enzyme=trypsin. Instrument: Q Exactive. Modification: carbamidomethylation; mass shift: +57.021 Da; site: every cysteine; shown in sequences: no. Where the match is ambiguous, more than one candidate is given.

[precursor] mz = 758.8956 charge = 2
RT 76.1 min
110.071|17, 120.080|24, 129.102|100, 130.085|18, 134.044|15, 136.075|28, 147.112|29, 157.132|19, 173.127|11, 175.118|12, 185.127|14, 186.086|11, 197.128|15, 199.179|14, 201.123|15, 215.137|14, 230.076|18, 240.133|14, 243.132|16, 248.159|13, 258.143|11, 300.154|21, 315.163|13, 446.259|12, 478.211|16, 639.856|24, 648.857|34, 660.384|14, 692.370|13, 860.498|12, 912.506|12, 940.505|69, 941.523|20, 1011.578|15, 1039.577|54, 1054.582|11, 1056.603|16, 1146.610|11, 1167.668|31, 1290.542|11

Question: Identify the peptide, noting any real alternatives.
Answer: LADLIREEVKESD - high, 99%

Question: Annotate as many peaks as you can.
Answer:
y1+ 134.04
y4+ 478.21
b2+ 185.13
b3+ 300.15
b8+ 940.51
b9+ 1039.58
b10+ 1167.67
b11++ 648.86
b12++ 692.37
b11-H2O++ 639.86
a2+ 157.13
a8+ 912.51
a9+ 1011.58

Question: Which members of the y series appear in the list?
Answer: y1 and y4.